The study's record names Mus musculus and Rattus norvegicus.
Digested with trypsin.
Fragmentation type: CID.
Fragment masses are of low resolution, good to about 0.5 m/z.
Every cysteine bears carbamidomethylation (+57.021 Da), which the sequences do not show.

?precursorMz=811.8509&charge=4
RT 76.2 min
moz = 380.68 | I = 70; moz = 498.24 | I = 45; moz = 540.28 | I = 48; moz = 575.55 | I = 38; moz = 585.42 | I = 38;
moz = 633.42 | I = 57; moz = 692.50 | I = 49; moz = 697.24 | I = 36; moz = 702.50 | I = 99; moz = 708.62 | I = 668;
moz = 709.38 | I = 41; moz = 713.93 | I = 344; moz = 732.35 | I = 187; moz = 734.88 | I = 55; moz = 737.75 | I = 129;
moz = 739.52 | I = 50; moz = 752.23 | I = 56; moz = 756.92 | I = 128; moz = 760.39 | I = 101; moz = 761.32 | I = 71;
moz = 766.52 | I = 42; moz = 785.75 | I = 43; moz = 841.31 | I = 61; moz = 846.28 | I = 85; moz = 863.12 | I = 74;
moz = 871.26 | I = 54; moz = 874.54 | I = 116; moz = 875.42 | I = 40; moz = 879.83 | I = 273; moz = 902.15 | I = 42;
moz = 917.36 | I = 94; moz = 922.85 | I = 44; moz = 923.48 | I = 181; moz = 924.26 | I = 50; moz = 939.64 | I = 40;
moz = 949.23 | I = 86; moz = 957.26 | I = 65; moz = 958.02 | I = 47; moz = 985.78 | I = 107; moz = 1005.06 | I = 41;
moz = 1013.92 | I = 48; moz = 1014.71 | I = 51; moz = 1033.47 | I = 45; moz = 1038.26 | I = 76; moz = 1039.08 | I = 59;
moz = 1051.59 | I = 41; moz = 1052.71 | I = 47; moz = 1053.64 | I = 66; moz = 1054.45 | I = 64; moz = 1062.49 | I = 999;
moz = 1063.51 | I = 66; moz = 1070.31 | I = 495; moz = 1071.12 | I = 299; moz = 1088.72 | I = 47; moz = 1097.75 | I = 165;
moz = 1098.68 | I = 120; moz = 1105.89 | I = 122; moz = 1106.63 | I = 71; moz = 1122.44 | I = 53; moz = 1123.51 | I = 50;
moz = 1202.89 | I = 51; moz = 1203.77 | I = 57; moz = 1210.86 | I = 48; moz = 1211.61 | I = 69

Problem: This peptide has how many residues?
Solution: Residues: 27.

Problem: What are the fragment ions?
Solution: 540.28 = y4; 760.39 = y6; 863.12 = y13^2; 949.23 = y15^2; 708.62 = y17^3; 1097.75 = y18^2; 732.35 = y18^3; 923.48 = y23^3; 841.31 = b7; 1051.59 = b9; 1122.44 = b10

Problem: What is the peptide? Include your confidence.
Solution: FGSWM[+15.9949]TDPLAPEGDNRVWYMDGYHNNR [high]

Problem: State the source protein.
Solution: Noelin (Olfm1, O88998, Mus musculus), residues 246 to 272; it is shared, with other genes numbering 1.

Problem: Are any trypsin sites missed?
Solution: Uncut after R16; total 1.

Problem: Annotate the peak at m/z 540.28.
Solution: The ion at m/z 540.28 is y4, corresponding to the last 4 residues (HNNR), charge 1+.

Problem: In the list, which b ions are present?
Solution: b7, b9 and b10.